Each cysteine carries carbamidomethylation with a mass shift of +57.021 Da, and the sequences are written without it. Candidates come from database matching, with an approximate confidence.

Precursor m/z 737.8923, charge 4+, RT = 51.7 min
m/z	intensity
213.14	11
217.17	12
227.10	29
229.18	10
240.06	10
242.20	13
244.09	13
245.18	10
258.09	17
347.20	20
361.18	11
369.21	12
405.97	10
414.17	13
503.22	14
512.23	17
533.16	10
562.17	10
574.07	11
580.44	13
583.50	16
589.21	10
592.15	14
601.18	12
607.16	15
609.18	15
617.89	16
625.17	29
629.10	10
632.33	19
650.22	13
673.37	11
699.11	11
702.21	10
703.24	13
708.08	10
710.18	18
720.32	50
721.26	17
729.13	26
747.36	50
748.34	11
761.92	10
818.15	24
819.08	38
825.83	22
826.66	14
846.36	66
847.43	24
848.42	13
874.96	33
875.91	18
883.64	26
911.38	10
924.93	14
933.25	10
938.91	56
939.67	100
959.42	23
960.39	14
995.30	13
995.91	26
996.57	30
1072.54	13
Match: IIACLHGPERTEEELQLIVDEGVTVK [99%]
Mods: only the fixed ones | Chemical formula: C128H214N34O43S | Theoretical neutral mass: 2947.5325 Da | From protein: Transcription repressor NadR (nadR, P39667)
Ion assignments: 347.20 -> y(3) +TVK | 503.22 -> y(5) +GV | 632.33 -> y(6) +E | 747.36 -> y(7) +D | 846.36 -> y(8) +V | 959.42 -> y(9) +I | 1072.54 -> y(10) +L | 227.10 -> b(2) +II | 874.96 -> b(15)^2 | 938.91 -> b(16)^2 +Q | 748.34 -> y(7)+i | 847.43 -> y(8)+i | 960.39 -> y(9)+i

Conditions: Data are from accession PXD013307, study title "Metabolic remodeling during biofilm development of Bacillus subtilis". Material from Bacillus subtilis subsp. subtilis NCIB 3610 = ATCC 6051 = DSM 10 was analysed. Sample details: strain: NCIB 3610; material: pellicle biofilm cells; time: 28 h. Enzymatic digestion was performed using trypsin. The experiment used HCD for fragmentation. MS2 resolution: low (0.5 m/z tolerance).